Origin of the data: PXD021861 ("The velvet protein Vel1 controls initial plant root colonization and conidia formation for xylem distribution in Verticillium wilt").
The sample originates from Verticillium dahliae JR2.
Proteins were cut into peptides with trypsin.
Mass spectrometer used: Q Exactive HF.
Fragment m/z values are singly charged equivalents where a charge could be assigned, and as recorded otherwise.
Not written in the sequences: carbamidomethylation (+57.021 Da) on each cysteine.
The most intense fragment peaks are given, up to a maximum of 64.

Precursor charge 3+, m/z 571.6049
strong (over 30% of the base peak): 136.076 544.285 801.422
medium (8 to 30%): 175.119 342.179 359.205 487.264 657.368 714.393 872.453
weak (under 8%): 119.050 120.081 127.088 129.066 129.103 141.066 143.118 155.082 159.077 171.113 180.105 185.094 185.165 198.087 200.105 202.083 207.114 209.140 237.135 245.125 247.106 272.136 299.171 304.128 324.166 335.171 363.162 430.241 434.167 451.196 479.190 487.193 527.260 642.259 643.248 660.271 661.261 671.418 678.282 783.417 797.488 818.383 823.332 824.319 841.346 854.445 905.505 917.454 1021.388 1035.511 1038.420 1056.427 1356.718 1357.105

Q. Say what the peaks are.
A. 544.285 = y6, 136.076 = Imm-Y, 801.422 = y9, 487.264 = y5, 359.205 = y3, 714.393 = y8, 342.179 = y3-NH3, 175.119 = y1, 872.453 = y10, 657.368 = y7, 200.105 = b3, 841.346 = b9, 129.066 = b2, 143.118 = internal GL-CO, 430.241 = y4, 678.282 = b8, 661.261 = b8-NH3, 335.171 = a4, 854.445 = y10-H2O, 824.319 = b9-NH3, 141.066 = internal AS-H2O, 1056.427 = b12, 159.077 = internal AS, 171.113 = internal GL, 527.260 = y6-NH3, 202.083 = internal SN, 660.271 = b8-H2O, 363.162 = b4, 1038.420 = b12-H2O, 180.105 = y3++, 1035.511 = y11, 299.171 = internal LGGA, 823.332 = b9-H2O, 783.417 = y9-H2O, 207.114 = y4-NH3++, 185.094 = internal PS, 245.125 = y2-NH3

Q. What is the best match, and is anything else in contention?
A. AGAYGGSNYASGLGGAPSR
ID confidence: 99%
Other contenders: -

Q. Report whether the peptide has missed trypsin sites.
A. There are none.

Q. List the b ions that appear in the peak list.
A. b2, b3, b4, b8, b9 and b12.